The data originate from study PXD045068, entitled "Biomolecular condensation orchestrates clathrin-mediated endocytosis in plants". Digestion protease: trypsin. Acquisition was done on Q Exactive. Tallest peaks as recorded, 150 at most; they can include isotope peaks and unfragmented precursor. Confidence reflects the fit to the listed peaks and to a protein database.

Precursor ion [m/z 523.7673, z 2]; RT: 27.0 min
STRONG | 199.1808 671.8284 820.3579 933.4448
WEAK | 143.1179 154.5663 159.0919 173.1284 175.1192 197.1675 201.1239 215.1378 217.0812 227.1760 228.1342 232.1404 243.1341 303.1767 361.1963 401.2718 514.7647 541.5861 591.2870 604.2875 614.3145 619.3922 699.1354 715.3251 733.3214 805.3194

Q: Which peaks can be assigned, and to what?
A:
y1 +R: 175.1192
y2 +W: 361.1963
y4 +NE: 604.2875
y5 +E: 733.3214
y6 +S: 820.3579
y7 +L: 933.4448
b2 +LL: 227.1760
y5-H2O: 715.3251
a2: 199.1808
prec-H2O^2: 514.7647
int LS-CO: 173.1284
int LS: 201.1239
int SE: 217.0812
imm W: 159.0919

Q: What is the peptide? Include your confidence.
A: LLSENEWR
Confidence: 0.99

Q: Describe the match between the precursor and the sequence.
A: Against the calculated m/z of 523.7669, the error is +0.8 ppm.